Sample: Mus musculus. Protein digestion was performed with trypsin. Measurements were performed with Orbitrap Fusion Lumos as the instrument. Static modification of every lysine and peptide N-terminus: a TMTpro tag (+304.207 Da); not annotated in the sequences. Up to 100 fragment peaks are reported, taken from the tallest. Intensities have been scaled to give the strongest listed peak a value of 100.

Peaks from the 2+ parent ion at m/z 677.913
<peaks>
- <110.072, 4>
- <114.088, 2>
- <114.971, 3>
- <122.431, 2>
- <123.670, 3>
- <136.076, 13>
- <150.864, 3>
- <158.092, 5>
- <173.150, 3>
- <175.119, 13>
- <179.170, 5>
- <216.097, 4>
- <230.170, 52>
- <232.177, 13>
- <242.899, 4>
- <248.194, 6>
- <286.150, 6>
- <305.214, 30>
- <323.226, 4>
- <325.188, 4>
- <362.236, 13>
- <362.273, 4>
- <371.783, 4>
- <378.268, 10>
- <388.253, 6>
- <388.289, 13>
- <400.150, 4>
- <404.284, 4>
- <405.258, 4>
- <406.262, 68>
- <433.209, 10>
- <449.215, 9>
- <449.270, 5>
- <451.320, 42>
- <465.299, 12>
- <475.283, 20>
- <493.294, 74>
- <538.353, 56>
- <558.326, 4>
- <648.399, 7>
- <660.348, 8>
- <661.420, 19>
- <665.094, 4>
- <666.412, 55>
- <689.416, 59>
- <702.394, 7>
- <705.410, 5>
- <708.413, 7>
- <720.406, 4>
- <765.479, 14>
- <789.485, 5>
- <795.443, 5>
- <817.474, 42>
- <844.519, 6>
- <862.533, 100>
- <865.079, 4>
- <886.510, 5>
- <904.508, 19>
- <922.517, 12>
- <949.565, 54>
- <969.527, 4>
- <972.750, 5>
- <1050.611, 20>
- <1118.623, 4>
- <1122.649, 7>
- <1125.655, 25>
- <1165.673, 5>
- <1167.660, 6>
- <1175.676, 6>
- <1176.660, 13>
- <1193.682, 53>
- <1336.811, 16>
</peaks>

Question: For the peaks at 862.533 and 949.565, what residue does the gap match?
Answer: The residue matching the gap of 87.032 is serine (S), residue mass 87.032.

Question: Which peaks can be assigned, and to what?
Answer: 216.097 (internal-QS); 305.214 (tag ion); 325.188 (internal-PVQ); 378.268 (a(1)); 406.262 (b(1)); 451.320 (y(1)); 465.299 (a(2)); 475.283 (y(6)^2); 493.294 (b(2)); 538.353 (y(2)); 648.399 (y(3)-H2O); 661.420 (a(4)); 666.412 (y(3)); 689.416 (b(4)); 765.479 (y(4)); 789.485 (a(5)); 817.474 (b(5)); 844.519 (y(5)-H2O); 862.533 (y(5)); 904.508 (b(6)); 949.565 (y(6))

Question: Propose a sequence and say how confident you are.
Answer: TSPVQSK (prob. 99%)

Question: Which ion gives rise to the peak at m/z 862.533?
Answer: m/z 862.533 is due to y(5), that is, the last 5 residues (PVQSK), charge 1+.